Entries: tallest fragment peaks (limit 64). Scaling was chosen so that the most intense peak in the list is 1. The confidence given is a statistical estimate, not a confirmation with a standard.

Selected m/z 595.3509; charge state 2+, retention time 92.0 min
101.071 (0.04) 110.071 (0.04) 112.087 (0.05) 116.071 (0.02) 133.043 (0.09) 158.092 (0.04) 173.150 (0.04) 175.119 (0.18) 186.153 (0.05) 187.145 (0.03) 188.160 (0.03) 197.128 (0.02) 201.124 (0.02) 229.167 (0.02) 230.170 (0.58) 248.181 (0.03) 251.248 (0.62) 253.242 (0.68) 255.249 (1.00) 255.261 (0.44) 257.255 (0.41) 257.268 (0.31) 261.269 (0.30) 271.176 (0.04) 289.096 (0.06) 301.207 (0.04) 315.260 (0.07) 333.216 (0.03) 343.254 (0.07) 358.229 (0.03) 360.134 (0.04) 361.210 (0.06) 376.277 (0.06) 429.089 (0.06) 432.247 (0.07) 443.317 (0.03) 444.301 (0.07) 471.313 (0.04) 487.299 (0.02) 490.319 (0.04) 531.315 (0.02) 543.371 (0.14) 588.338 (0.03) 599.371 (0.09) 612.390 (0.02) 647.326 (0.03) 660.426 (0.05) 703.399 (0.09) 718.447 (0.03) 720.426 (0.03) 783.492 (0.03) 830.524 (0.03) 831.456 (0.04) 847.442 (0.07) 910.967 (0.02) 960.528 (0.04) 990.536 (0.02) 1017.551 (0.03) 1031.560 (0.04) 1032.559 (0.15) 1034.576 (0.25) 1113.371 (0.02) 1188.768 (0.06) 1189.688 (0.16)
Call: (+229.16)-LTVC(+57.02)QALR
Posterior probability: 90%
Chemical formula: C48[13C]4H93N14[15N]O14S
Precursor error: +1.7 ppm
Cleavages seen: 6 of 7
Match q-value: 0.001
Source protein: Ribosomal RNA processing 12 homolog (A0A3Q2CC08)
Species: Cyprinodon variegatus
Neutral mass: 1188.687 Da
Order not fixed by the main ion series: A6-L7
Peak annotations:
  101.071 immonium Q
  112.087 immonium R-NH3
  133.043 immonium C(cam)
  158.092 y1-NH3
  175.119 y1
  230.170 tag ion
  271.176 y2-NH3
  315.260 a1
  343.254 b1
  444.301 b2
  487.299 y4
  543.371 b3
  647.326 y5
  703.399 b4
  831.456 b5
  847.442 y7
  1189.688 parent

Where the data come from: This one is from Cyprinodon variegatus. Conditions of this sample: run type: fraction series; material: liver; sex: male; TMT mix: 5 ethinyl estradiol 100 ng/L pools and 5 solvent control (DMSO) pools; time: 7 days exposure. The sample was digested using trypsin. Spectra from LTQ Orbitrap Elite.